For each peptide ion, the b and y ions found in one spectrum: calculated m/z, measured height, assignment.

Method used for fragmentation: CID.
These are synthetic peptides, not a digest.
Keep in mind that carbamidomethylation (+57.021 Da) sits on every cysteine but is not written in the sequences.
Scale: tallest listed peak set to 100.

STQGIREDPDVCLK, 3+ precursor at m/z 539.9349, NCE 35
m/z = 189.087, height = 6, id = b2
m/z = 317.146, height = 1, id = b3
m/z = 366.191, height = 19, id = y6++
m/z = 374.167, height = 1, id = b4
m/z = 420.228, height = 1, id = y3
m/z = 423.705, height = 1, id = y7++
m/z = 444.215, height = 15, id = b8++
m/z = 487.251, height = 3, id = b5
m/z = 519.296, height = 7, id = y4
m/z = 566.277, height = 14, id = y9++
m/z = 622.819, height = 5, id = y10++
m/z = 634.323, height = 2, id = y5
m/z = 651.330, height = 65, id = y11++
m/z = 715.359, height = 100, id = y12++
m/z = 731.376, height = 24, id = y6
m/z = 736.346, height = 1, id = b13++
m/z = 765.883, height = 1, id = y13++
m/z = 772.395, height = 1, id = b7
m/z = 887.422, height = 7, id = b8

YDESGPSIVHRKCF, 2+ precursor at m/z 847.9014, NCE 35
m/z = 326.117, height = 5, id = y2
m/z = 454.212, height = 6, id = y3
m/z = 480.266, height = 1, id = y7++
m/z = 523.782, height = 3, id = y8++
m/z = 543.249, height = 2, id = b10++
m/z = 552.194, height = 2, id = b5
m/z = 572.308, height = 15, id = y9++
m/z = 600.819, height = 19, id = y10++
m/z = 610.313, height = 31, id = y4
m/z = 621.299, height = 3, id = b11++
m/z = 644.335, height = 47, id = y11++
m/z = 685.347, height = 28, id = b12++
m/z = 708.856, height = 100, id = y12++
m/z = 736.278, height = 3, id = b7
m/z = 747.372, height = 56, id = y5
m/z = 765.362, height = 17, id = b13++
m/z = 766.370, height = 13, id = y13++
m/z = 948.431, height = 5, id = b9
m/z = 959.524, height = 5, id = y7
m/z = 1046.556, height = 3, id = y8
m/z = 1085.490, height = 11, id = b10
m/z = 1143.609, height = 11, id = y9
m/z = 1200.631, height = 7, id = y10
m/z = 1241.591, height = 7, id = b11
m/z = 1287.663, height = 4, id = y11
m/z = 1369.686, height = 8, id = b12

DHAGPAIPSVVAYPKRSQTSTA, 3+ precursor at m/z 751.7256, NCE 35
m/z = 253.093, height = 12, id = b2
m/z = 324.130, height = 10, id = b3
m/z = 381.152, height = 5, id = b4
m/z = 488.265, height = 2, id = y9++
m/z = 522.777, height = 1, id = b11++
m/z = 549.242, height = 3, id = b6
m/z = 558.296, height = 1, id = b12++
m/z = 569.796, height = 2, id = y10++
m/z = 605.315, height = 2, id = y11++
m/z = 639.828, height = 1, id = b13++
m/z = 654.849, height = 1, id = y12++
m/z = 662.326, height = 10, id = b7
m/z = 688.354, height = 2, id = b14++
m/z = 704.383, height = 1, id = y13++
m/z = 796.426, height = 13, id = y15++
m/z = 852.968, height = 3, id = y16++
m/z = 878.469, height = 1, id = y8
m/z = 888.486, height = 3, id = y17++
m/z = 937.013, height = 56, id = y18++
m/z = 937.997, height = 11, id = b18++
m/z = 945.479, height = 2, id = b10
m/z = 965.523, height = 100, id = y19++
m/z = 975.522, height = 9, id = y9
m/z = 1001.042, height = 84, id = y20++
m/z = 1115.584, height = 2, id = b12
m/z = 1138.585, height = 3, id = y10
m/z = 1209.622, height = 3, id = y11
m/z = 1308.691, height = 2, id = y12
m/z = 1591.844, height = 4, id = y15

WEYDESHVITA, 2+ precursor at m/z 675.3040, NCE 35
m/z = 191.103, height = 6, id = y2
m/z = 270.661, height = 3, id = y5++
m/z = 304.187, height = 3, id = y3
m/z = 316.129, height = 24, id = b2
m/z = 403.255, height = 1, id = y4
m/z = 474.180, height = 3, id = b7++
m/z = 479.193, height = 6, id = b3
m/z = 517.743, height = 2, id = y9++
m/z = 523.714, height = 13, id = b8++
m/z = 540.314, height = 4, id = y5
m/z = 580.256, height = 30, id = b9++
m/z = 582.264, height = 2, id = y10++
m/z = 594.219, height = 7, id = b4
m/z = 627.346, height = 8, id = y6
m/z = 630.780, height = 72, id = b10++
m/z = 723.262, height = 4, id = b5
m/z = 756.389, height = 6, id = y7
m/z = 810.294, height = 1, id = b6
m/z = 871.416, height = 12, id = y8
m/z = 947.353, height = 6, id = b7
m/z = 1034.479, height = 53, id = y9
m/z = 1046.421, height = 17, id = b8
m/z = 1159.505, height = 100, id = b9
m/z = 1163.521, height = 3, id = y10

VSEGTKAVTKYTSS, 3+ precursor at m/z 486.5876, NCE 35
m/z = 187.108, height = 14, id = b2
m/z = 316.150, height = 1, id = b3
m/z = 337.179, height = 1, id = b7++
m/z = 343.671, height = 5, id = y6++
m/z = 373.172, height = 8, id = b4
m/z = 386.714, height = 7, id = b8++
m/z = 393.206, height = 5, id = y7++
m/z = 428.724, height = 2, id = y8++
m/z = 437.237, height = 2, id = b9++
m/z = 457.193, height = 5, id = y4
m/z = 543.295, height = 3, id = y10++
m/z = 571.806, height = 31, id = y11++
m/z = 582.817, height = 1, id = b11++
m/z = 585.288, height = 5, id = y5
m/z = 602.314, height = 2, id = b6
m/z = 633.340, height = 2, id = b12++
m/z = 636.328, height = 100, id = y12++
m/z = 673.352, height = 8, id = b7
m/z = 676.856, height = 20, id = b13++
m/z = 679.844, height = 91, id = y13++
m/z = 686.336, height = 25, id = y6
m/z = 772.420, height = 3, id = b8
m/z = 785.404, height = 2, id = y7
m/z = 856.441, height = 1, id = y8

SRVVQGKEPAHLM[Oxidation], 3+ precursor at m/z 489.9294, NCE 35
m/z = 166.053, height = 14, id = y1
m/z = 244.140, height = 3, id = b2
m/z = 279.137, height = 29, id = y2
m/z = 285.672, height = 2, id = b5++
m/z = 292.647, height = 10, id = y5++
m/z = 314.182, height = 3, id = b6++
m/z = 343.209, height = 3, id = b3
m/z = 378.230, height = 5, id = b7++
m/z = 416.196, height = 12, id = y3
m/z = 421.215, height = 7, id = y7++
m/z = 442.277, height = 24, id = b4
m/z = 442.751, height = 100, id = b8++
m/z = 449.726, height = 12, id = y8++
m/z = 513.755, height = 3, id = y9++
m/z = 526.796, height = 15, id = b10++
m/z = 563.290, height = 7, id = y10++
m/z = 570.336, height = 34, id = b5
m/z = 584.286, height = 86, id = y5
m/z = 595.325, height = 95, id = b11++
m/z = 612.824, height = 12, id = y11++
m/z = 627.357, height = 25, id = b6
m/z = 651.867, height = 51, id = b12++
m/z = 713.329, height = 27, id = y6
m/z = 755.452, height = 15, id = b7
m/z = 884.495, height = 3, id = b8
m/z = 898.445, height = 5, id = y8

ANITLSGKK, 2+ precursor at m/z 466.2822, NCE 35
m/z = 147.113, height = 4, id = y1
m/z = 186.087, height = 44, id = b2
m/z = 299.171, height = 11, id = b3
m/z = 332.229, height = 7, id = y3
m/z = 373.742, height = 16, id = y7++
m/z = 400.219, height = 10, id = b4
m/z = 419.261, height = 22, id = y4
m/z = 430.764, height = 22, id = y8++
m/z = 513.303, height = 4, id = b5
m/z = 532.345, height = 33, id = y5
m/z = 600.335, height = 4, id = b6
m/z = 633.393, height = 100, id = y6
m/z = 657.357, height = 3, id = b7
m/z = 746.477, height = 48, id = y7
m/z = 785.452, height = 7, id = b8

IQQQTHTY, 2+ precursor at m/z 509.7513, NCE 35
m/z = 182.081, height = 4, id = y1
m/z = 242.150, height = 47, id = b2
m/z = 283.129, height = 9, id = y2
m/z = 368.690, height = 2, id = b6++
m/z = 370.208, height = 11, id = b3
m/z = 389.180, height = 2, id = y6++
m/z = 419.214, height = 33, id = b7++
m/z = 420.188, height = 10, id = y3
m/z = 453.209, height = 23, id = y7++
m/z = 498.267, height = 7, id = b4
m/z = 521.235, height = 8, id = y4
m/z = 599.315, height = 3, id = b5
m/z = 649.294, height = 18, id = y5
m/z = 736.374, height = 11, id = b6
m/z = 777.353, height = 100, id = y6
m/z = 837.421, height = 4, id = b7
m/z = 905.411, height = 3, id = y7

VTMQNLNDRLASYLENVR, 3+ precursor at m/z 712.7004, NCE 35
m/z = 274.187, height = 3, id = y2
m/z = 315.682, height = 2, id = y5++
m/z = 388.230, height = 6, id = y3
m/z = 397.214, height = 2, id = y6++
m/z = 460.222, height = 4, id = b4
m/z = 476.248, height = 1, id = y8++
m/z = 517.273, height = 34, id = y4
m/z = 536.764, height = 9, id = b9++
m/z = 574.265, height = 4, id = b5
m/z = 593.306, height = 12, id = b10++
m/z = 610.841, height = 15, id = y10++
m/z = 628.824, height = 22, id = b11++
m/z = 630.357, height = 33, id = y5
m/z = 668.354, height = 17, id = y11++
m/z = 672.340, height = 14, id = b12++
m/z = 687.349, height = 7, id = b6
m/z = 725.376, height = 30, id = y12++
m/z = 753.872, height = 6, id = b13++
m/z = 781.918, height = 24, id = y13++
m/z = 793.420, height = 25, id = y6
m/z = 801.392, height = 22, id = b7
m/z = 810.414, height = 13, id = b14++
m/z = 838.939, height = 44, id = y14++
m/z = 874.935, height = 4, id = b15++
m/z = 880.452, height = 50, id = y7
m/z = 902.969, height = 46, id = y15++
m/z = 916.419, height = 6, id = b8
m/z = 931.957, height = 4, id = b16++
m/z = 951.489, height = 22, id = y8
m/z = 968.489, height = 100, id = y16++
m/z = 981.491, height = 6, id = b17++
m/z = 1019.013, height = 23, id = y17++
m/z = 1064.573, height = 3, id = y9
m/z = 1072.520, height = 1, id = b9
m/z = 1185.604, height = 1, id = b10
m/z = 1256.642, height = 2, id = b11

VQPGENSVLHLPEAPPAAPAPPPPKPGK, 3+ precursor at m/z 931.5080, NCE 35
m/z = 409.250, height = 3, id = y8++
m/z = 661.385, height = 18, id = y14++
m/z = 696.904, height = 6, id = y15++
m/z = 784.907, height = 2, id = b15++
m/z = 809.951, height = 8, id = y17++
m/z = 817.493, height = 8, id = y8
m/z = 866.493, height = 3, id = y18++
m/z = 904.471, height = 8, id = b18++
m/z = 985.583, height = 13, id = y10
m/z = 988.515, height = 3, id = b20++
m/z = 991.565, height = 3, id = y20++
m/z = 1141.636, height = 5, id = y23++
m/z = 1174.621, height = 3, id = b11
m/z = 1224.710, height = 2, id = y13
m/z = 1234.668, height = 2, id = y25++
m/z = 1283.195, height = 100, id = y26++
m/z = 1321.763, height = 3, id = y14
m/z = 1400.717, height = 2, id = b13
m/z = 1471.754, height = 5, id = b14

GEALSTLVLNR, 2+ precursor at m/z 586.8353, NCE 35
m/z = 175.119, height = 4, id = y1
m/z = 187.071, height = 11, id = b2
m/z = 258.108, height = 35, id = b3
m/z = 289.162, height = 47, id = y2
m/z = 358.227, height = 3, id = y6++
m/z = 371.193, height = 39, id = b4
m/z = 401.743, height = 2, id = y7++
m/z = 402.246, height = 87, id = y3
m/z = 458.225, height = 25, id = b5
m/z = 493.803, height = 29, id = y9++
m/z = 501.314, height = 100, id = y4
m/z = 558.325, height = 14, id = y10++
m/z = 559.272, height = 73, id = b6
m/z = 614.398, height = 43, id = y5
m/z = 672.356, height = 41, id = b7
m/z = 715.446, height = 38, id = y6
m/z = 771.425, height = 44, id = b8
m/z = 802.478, height = 90, id = y7
m/z = 884.509, height = 35, id = b9
m/z = 915.562, height = 18, id = y8
m/z = 986.599, height = 14, id = y9
m/z = 998.552, height = 8, id = b10